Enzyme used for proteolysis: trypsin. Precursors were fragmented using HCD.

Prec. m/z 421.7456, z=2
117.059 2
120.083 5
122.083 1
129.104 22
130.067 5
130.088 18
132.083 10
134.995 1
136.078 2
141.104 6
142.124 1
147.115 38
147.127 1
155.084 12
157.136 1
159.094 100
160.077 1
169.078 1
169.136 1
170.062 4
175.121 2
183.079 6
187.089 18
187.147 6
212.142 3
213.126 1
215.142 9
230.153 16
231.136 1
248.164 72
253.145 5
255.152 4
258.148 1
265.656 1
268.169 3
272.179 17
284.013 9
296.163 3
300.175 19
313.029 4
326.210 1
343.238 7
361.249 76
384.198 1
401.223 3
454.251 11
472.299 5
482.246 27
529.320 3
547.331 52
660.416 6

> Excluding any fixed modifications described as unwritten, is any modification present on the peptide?
Yes, it carries cyclisation to pyroglutamate on the N-terminus.

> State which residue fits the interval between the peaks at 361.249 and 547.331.
It works out to 186.082, which fits tryptophan (W) (residue mass 186.079).

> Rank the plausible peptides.
- (-17.03)-QALWLTK | secure

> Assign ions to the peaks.
147.115: y1, 248.164: y2, 361.249: y3, 547.331: y4, 660.416: y5, 183.079: b2, 296.163: b3, 482.246: b4, 129.104: y1-H2O, 130.088: y1-NH3, 230.153: y2-H2O, 231.136: y2-NH3, 343.238: y3-H2O, 529.320: y4-H2O, 265.656: y4-NH3++, 155.084: a2, 268.169: a3, 454.251: a4, 187.147: int. LT-CO, 215.142: int. LT, 272.179: int. LW-CO, 300.175: int. LW, 401.223: int. WLT, 159.094: imm W

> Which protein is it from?
Large ribosomal subunit protein mL37 (MRPL37, Q9BZE1), residues 119 to 125.